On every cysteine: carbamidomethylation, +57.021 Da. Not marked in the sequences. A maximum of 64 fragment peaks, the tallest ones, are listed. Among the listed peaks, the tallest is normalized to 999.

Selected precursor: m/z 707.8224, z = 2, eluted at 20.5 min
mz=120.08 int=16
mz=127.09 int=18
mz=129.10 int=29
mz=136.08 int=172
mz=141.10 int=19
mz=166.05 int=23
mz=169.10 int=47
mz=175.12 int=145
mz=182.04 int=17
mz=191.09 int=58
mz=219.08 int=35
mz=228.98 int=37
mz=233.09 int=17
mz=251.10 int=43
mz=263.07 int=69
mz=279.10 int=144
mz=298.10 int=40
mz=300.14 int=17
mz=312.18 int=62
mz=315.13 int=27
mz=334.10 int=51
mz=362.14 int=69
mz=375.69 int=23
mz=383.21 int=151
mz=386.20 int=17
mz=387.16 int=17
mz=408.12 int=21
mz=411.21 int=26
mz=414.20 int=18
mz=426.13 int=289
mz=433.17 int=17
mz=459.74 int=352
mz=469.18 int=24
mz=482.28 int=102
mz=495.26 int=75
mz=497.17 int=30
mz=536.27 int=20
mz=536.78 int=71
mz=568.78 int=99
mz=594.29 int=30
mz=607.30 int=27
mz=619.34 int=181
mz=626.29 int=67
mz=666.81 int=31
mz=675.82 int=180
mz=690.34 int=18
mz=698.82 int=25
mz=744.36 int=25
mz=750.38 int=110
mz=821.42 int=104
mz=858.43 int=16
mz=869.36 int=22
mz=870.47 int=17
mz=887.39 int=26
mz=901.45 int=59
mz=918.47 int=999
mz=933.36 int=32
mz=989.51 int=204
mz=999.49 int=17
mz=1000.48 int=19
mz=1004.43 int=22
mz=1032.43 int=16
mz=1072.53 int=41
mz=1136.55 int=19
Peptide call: YDM[+15.9949]APAMHVAHR (prob. 99%)
Mass error: +1.5 ppm; Cleavages seen: 11 of 11
Labelled peaks: 136.08 [imm. Y], 141.10 [int. AP-28], 169.10 [int. AP], 175.12 [y1], 191.09 [int. M[+15.9949]A-28], 219.08 [int. M[+15.9949]A], 251.10 [a2], 263.07 [int. DM[+15.9949]], 279.10 [b2], 300.14 [int. PAM], 312.18 [y2], 334.10 [int. DM[+15.9949]A], 375.69 [y6^2], 383.21 [y3], 408.12 [b3-18], 411.21 [y7^2], 426.13 [b3], 433.17 [b4-64], 459.74 [y8^2], 469.18 [a4], 482.28 [y4], 495.26 [y9^2], 497.17 [b4], 536.27 [int. PAMHV], 536.78 [y10-64^2], 568.78 [y10^2], 594.29 [y11-64^2], 607.30 [int. PAMHVA], 619.34 [y5], 626.29 [y11^2], 675.82 [precursor-64^2], 698.82 [precursor-18^2], 750.38 [y6], 821.42 [y7], 869.36 [b8-64], 901.45 [y8-17], 918.47 [y8], 933.36 [b8], 989.51 [y9], 1004.43 [a9], 1032.43 [b9], 1136.55 [y10]

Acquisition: Sample details: organism: Metallosphaera javensis; material: whole cells; treatment: none (host monoculture). enzyme=trypsin. How were the spectra acquired? On Orbitrap Exploris 480, using HCD.